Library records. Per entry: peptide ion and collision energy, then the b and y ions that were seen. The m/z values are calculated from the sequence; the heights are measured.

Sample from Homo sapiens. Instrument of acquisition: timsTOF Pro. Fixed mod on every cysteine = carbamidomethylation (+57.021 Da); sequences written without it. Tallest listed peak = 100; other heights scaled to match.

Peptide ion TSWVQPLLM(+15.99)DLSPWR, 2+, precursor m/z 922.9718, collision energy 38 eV
375.17,100% (b3)
458.25,47% (y3)
474.23,35% (b4)
545.28,30% (y4)
602.29,18% (b5)
920.43,13% (y7)
1033.51,8% (y8)
1243.65,3% (y10)
1371.71,29% (y11)

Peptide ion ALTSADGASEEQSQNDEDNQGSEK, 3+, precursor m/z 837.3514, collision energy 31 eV
276.16,58% (y2)
420.21,51% (y4)
444.25,30% (b5)
559.27,80% (b6)
568.23,93% (y10++)
616.29,65% (b7)
675.77,64% (y12++)
687.33,100% (b8)
777.34,49% (y7)
1032.45,30% (b11)
1135.45,39% (y10)

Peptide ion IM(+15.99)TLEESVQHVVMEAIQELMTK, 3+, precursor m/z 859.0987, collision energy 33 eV
362.17,97% (b3)
379.20,70% (y3)
475.26,52% (b4)
492.29,32% (y4)
531.78,100% (y9++)
621.33,39% (y5)
642.32,92% (b11++)
749.39,43% (y6)
921.98,84% (y16++)
986.50,86% (y17++)
1047.50,59% (b9)
1051.02,54% (y18++)
1062.55,36% (y9)
1193.59,85% (y10)

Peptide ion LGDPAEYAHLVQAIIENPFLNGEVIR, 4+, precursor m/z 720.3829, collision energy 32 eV
286.14,48% (b3)
387.27,48% (y3)
516.31,100% (y4)
522.80,42% (y9++)
573.34,96% (y5)
579.82,52% (y10++)
583.80,58% (b11++)
683.34,72% (b13++)
687.38,79% (y6)
739.89,68% (b14++)
746.34,45% (b7)
796.43,54% (b15++)
800.46,92% (y7)
860.95,74% (b16++)
917.97,45% (b17++)
947.53,44% (y8)
1044.58,41% (y9)
1158.63,45% (y10)
1166.58,51% (b11)
1365.68,49% (b13)
1400.75,25% (y12)

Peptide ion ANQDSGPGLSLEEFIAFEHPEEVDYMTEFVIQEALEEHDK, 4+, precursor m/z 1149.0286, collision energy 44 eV
314.15,49% (b3)
429.17,56% (b4)
516.20,100% (b5)
528.24,47% (y4)
573.23,57% (b6)
727.30,42% (b8)
840.38,66% (b9)
841.41,7% (y7)

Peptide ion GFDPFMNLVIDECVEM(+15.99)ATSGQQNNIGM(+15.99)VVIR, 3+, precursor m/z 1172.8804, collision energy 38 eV
288.20,53% (y2)
387.27,38% (y3)
417.18,51% (b4)
486.34,51% (y4)
564.25,77% (b5)
672.86,84% (y12++)
690.40,7% (y6)
695.29,54% (b6)
716.37,82% (y13++)
803.48,100% (y7)
809.33,36% (b7)
922.41,28% (b8)
940.45,87% (y17++)
1021.48,32% (b9)
1070.00,34% (y19++)
1134.57,34% (b10)
1159.63,31% (y10)
1192.04,65% (y21++)
1249.59,83% (b11)
1431.74,38% (y13)

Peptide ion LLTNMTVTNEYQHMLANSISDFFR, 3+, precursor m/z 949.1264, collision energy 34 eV
227.18,78% (b2)
328.22,78% (b3)
442.27,49% (b4)
573.31,76% (b5)
584.28,30% (y4)
671.31,8% (y5)
674.35,44% (b6)
719.35,65% (y12++)
773.42,65% (b7)
784.40,41% (y6)
871.43,55% (y7)
874.47,24% (b8)
895.43,49% (b15++)
985.47,24% (y8)
987.97,100% (b17++)
1056.51,87% (y9)
1086.51,74% (y18++)
1088.03,33% (b19++)
1137.04,54% (y19++)
1280.62,62% (b11)

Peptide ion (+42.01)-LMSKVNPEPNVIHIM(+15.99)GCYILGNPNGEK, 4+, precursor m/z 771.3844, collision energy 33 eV
414.71,55% (y8++)
715.34,100% (y7)
828.42,25% (y8)
989.98,49% (b17++)
1071.53,37% (y19++)
1128.05,25% (b19++)
1184.57,34% (y21++)
1184.60,29% (b20++)

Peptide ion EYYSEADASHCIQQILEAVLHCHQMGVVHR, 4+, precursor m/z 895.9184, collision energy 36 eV
411.25,32% (y3)
456.18,37% (b3)
543.21,100% (b4)
672.25,60% (b5)
772.39,76% (y13++)
777.81,94% (b13++)
836.91,49% (y14++)
841.84,56% (b14++)
893.45,43% (y15++)
950.00,53% (y16++)
1014.02,35% (y17++)